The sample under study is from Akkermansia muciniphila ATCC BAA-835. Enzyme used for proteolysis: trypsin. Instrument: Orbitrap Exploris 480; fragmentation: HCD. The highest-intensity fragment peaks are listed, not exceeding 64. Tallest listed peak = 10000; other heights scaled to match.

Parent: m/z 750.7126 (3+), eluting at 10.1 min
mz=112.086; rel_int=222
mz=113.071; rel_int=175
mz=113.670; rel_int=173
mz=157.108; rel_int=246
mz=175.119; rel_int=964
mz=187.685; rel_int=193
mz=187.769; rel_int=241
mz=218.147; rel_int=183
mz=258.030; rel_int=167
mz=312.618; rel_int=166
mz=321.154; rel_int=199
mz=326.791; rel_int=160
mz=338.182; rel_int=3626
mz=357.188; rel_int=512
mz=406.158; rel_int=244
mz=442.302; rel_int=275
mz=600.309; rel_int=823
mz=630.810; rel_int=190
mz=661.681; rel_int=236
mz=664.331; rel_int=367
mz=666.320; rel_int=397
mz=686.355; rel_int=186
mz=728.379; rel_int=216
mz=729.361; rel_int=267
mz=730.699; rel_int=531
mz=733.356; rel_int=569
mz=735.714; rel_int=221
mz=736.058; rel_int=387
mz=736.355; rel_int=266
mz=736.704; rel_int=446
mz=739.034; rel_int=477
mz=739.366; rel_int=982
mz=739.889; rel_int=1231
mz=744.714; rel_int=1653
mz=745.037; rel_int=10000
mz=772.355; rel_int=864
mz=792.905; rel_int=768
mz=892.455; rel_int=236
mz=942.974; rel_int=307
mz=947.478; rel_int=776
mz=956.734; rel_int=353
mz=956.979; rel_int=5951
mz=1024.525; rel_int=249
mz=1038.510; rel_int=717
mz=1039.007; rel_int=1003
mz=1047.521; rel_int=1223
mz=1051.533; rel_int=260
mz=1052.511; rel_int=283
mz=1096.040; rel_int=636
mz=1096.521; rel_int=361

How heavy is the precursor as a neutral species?
(m/z − 1.00728) × 3 = 2249.116 Da.

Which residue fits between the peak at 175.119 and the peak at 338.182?
Observed difference: 163.063. Matching residue: tyrosine (Y). Residue mass: 163.063.

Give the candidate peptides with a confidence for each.
RAEQASELASRQKEQAEYR
How sure: 0.99

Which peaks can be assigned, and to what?
112.086 -> R-NH3 immonium; 157.108 -> y1-H2O; 175.119 -> y1; 321.154 -> y2-NH3; 338.182 -> y2; 357.188 -> b3; 600.309 -> b11++; 664.331 -> b12++; 666.320 -> y5; 728.379 -> b13++; 739.889 -> y12++; 744.714 -> p-H2O+++; 745.037 -> p-NH3+++; 772.355 -> b7; 792.905 -> b14++; 892.455 -> b16++; 947.478 -> y16++; 956.979 -> b17++; 1038.510 -> b18++; 1039.007 -> y18-NH3++; 1047.521 -> y18++

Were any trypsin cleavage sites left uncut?
3 found, after R1, R11 and K13.

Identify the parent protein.
Uncharacterized protein (Amuc_1230, B2URH0), residues 162 to 180.

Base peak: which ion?
That's p-NH3+++ at m/z 745.037, in other words the whole peptide after loss of ammonia.